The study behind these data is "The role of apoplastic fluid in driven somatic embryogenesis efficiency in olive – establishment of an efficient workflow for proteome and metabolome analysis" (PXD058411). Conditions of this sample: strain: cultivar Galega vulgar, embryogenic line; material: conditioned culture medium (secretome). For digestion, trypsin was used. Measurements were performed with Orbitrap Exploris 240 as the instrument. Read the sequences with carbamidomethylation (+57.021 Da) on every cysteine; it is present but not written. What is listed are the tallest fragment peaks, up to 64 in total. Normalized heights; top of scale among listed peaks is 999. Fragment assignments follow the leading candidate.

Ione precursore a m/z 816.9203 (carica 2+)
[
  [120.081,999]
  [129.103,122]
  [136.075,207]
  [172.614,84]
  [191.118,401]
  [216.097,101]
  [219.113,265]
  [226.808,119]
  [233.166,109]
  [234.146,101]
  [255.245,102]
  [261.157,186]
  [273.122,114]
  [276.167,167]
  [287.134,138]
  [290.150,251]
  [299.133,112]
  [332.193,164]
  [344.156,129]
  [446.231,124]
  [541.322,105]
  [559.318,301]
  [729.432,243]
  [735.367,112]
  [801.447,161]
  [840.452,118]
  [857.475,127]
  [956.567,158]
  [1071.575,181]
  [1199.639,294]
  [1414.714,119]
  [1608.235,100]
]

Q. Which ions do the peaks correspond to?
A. 261.157 -> y2 +NK | 332.193 -> y3 +A | 446.231 -> y4 +N | 559.318 -> y5 +L | 729.432 -> y7 +GI | 857.475 -> y8 +Q | 956.567 -> y9 +V | 1071.575 -> y10 +D | 1199.639 -> y12 +GA | 1414.714 -> y15 +SGA | 219.113 -> b2 +AF | 129.103 -> y1-H2O | 840.452 -> y8-NH3 | 191.118 -> a2 | 216.097 -> int. SGA | 273.122 -> int. SGAG | 120.081 -> imm. F

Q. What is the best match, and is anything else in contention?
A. AFSGAGADVQGILNANK, high, 99%